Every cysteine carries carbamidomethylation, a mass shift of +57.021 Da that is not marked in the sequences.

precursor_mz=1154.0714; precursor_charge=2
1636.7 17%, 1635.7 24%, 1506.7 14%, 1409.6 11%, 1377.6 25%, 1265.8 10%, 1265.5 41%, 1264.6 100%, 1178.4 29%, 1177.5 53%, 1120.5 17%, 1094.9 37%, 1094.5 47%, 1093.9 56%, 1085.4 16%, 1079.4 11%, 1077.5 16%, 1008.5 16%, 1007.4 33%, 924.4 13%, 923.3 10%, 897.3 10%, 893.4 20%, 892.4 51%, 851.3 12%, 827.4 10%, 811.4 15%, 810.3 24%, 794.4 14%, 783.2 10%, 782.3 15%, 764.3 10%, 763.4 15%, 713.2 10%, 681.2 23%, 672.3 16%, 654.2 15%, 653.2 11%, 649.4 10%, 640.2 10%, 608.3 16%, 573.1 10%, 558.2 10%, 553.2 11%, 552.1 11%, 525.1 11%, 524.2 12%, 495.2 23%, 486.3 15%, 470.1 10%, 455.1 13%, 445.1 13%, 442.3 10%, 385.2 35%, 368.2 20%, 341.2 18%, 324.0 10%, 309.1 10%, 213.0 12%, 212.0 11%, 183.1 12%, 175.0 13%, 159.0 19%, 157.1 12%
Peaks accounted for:
mz,ion
495.2,y5
608.3,y6
794.4,y7
851.3,y8
1077.5,y10
1409.6,y13
1635.7,y15
445.1,b4
573.1,b5
672.3,b6
213.0,b2-H2O
654.2,b6-H2O
159.0,W immonium
1636.7,y15 isotope
Rank 1: ETDVQVLLATCPEGWIGFGSK
Chance of being right: 90%
Next best: nothing close
Modified residues: only the fixed ones | Chemical formula: C103H159N25O33S | Bonds covered: 9 of 20 | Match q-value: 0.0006 | Neutral mass: 2306.128 Da

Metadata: Proteolysis: trypsin. Fragmented by HCD. Fragment tolerance: 0.5 m/z.